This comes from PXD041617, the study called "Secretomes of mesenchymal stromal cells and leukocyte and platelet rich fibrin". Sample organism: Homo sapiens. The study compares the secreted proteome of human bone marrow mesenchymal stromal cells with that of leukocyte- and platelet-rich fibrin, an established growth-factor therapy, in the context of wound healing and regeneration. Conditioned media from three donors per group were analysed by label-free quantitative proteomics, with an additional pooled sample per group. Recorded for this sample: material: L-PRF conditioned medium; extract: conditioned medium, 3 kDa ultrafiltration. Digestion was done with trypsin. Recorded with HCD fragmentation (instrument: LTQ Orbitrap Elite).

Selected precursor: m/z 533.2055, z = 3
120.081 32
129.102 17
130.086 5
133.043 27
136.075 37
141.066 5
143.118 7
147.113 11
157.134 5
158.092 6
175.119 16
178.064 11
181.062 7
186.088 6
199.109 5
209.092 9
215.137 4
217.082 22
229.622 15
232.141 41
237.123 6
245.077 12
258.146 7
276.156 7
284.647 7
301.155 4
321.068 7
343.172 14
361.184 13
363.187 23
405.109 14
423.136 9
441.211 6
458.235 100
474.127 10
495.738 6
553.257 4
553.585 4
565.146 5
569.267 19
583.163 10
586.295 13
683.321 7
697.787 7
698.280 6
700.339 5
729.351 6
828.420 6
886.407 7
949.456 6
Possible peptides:
1. DEC(+57.02)C(+57.02)FDANQPEGR (prob. 0.99)
Molecular formula: C62H92N20O26S2
Mass error: +0.9 ppm
Explained intensity: 63%
Bond coverage: 9 of 12
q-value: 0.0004
Protein: Disintegrin and metalloproteinase domain-containing protein 10 (ADAM10, O14672)
Protein positions: 481-493
Observed mass: 1596.595 Da
Residues the ladder does not order: D1-E2, C4-F5, D6-A7
Fragment ions: 175.119 [y1 +R], 232.141 [y2 +G], 361.184 [y3 +E], 458.235 [y4 +P], 229.622 [y4^2], 586.295 [y5 +Q], 700.339 [y6 +N], 886.407 [y8 +DA], 245.077 [b2 +DE], 405.109 [b3 +C(+57.02)], 158.092 [y1-NH3], 343.172 [y3-H2O], 441.211 [y4-NH3], 569.267 [y5-NH3], 284.647 [y5-H2O^2], 217.082 [a2], 186.088 [int AN], 321.068 [int C(+57.02)C(+57.02)], 423.136 [int C(+57.02)FD], 583.163 [int C(+57.02)C(+57.02)FD], 120.081 [imm F], 133.043 [imm C(cam)]